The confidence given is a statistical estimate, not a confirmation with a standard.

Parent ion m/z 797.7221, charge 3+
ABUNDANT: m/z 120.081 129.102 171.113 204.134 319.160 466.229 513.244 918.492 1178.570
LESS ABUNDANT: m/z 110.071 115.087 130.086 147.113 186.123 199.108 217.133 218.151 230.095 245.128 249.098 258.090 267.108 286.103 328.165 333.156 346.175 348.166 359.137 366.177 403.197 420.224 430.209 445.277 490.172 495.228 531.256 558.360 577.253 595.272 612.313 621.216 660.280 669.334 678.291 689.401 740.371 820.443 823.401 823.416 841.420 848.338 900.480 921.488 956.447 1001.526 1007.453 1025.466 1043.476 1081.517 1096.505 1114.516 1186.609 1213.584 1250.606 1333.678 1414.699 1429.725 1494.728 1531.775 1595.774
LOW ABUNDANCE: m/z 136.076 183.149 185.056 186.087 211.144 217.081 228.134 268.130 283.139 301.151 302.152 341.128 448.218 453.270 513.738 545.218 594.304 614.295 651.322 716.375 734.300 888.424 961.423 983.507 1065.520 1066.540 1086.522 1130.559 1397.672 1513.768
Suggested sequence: EHVFVGATDSAVPC[+57.0215]TMMINLAK
Reliability: 99%
Could also be: n/a
Elemental formula: C103H167N27O32S3
Theoretical neutral mass: 2390.1433 Da
Mass error: +0.5 ppm
Explained intensity: 43%
Bonds covered: 19 of 21
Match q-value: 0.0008
Taxon: Spodoptera frugiperda
Neutral mass: 2390.144 Da
Peaks accounted for: imm(H) (110.071); imm(F) (120.081); y1-H2O (129.102); y1-NH3 (130.086); y1 (147.113); y2 (218.151); VGA internal (228.134); b2-H2O (249.098); b2 (267.108); PC[+57.0215]T-H2O internal (341.128); b3-H2O (348.166); PC[+57.0215]T internal (359.137); b3 (366.177); y4 (445.277); b4 (513.244); y5 (558.360); b5-H2O (594.304); b5 (612.313); PC[+57.0215]TMM internal (621.216); b6-H2O (651.322); b6 (669.334); y6 (689.401); PC[+57.0215]TMMI internal (734.300); b7 (740.371); y7 (820.443); b8-H2O (823.416); b8 (841.420); y8 (921.488); b9 (956.447); b10-H2O (1025.466); b10 (1043.476); y9 (1081.517); a11 (1086.522); b11-H2O (1096.505); b11 (1114.516); y10 (1178.570); b12 (1213.584)

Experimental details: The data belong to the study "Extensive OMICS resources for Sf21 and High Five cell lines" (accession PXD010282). The study's record names Spodoptera frugiperda and Trichoplusia ni. Sample details: strain: Sf21; material: cells; extract: tryptic peptides, high pH reversed-phase prefractionated; method: MaxQuant Andromeda peak list, HCD FTMS. The digest was prepared with trypsin. These are deconvoluted peaks, so an ion of higher charge, the precursor included, can appear at its 1+ m/z.